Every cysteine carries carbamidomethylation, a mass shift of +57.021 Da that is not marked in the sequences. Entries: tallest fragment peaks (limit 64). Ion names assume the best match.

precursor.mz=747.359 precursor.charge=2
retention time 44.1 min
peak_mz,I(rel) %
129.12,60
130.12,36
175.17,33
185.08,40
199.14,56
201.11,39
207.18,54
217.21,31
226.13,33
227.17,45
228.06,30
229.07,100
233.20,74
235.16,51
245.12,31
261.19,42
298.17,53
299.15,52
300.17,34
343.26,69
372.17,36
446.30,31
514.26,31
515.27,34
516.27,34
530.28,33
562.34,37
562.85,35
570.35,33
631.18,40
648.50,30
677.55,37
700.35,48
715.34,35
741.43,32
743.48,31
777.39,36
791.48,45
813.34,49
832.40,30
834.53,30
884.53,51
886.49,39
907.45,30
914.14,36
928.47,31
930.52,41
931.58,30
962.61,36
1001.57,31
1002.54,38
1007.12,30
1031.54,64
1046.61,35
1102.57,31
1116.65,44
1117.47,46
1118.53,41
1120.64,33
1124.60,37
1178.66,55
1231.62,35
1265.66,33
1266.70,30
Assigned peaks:
- y1-H2O, 129.12
- a2, 201.11
- b2, 229.07
- b3-H2O, 298.17
- y5, 700.35
- y6, 813.34
- y7, 884.53
- y8, 1031.54
- y9, 1178.66
- y10, 1265.66
- y10 isotope, 1266.70
Peptide matches: {"NNSFFAINEYFK": "near certain"}
Explained intensity: 23%
Precursor neutral mass: 1492.703 Da

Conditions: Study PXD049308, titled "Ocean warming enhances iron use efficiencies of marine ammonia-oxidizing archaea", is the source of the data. The sample analysed here came from Nitrosopumilus maritimus SCM1. The protein sample was treated with trypsin for digestion. The spectra were recorded on Orbitrap Fusion. Expect fragment mass errors of up to 0.5 m/z.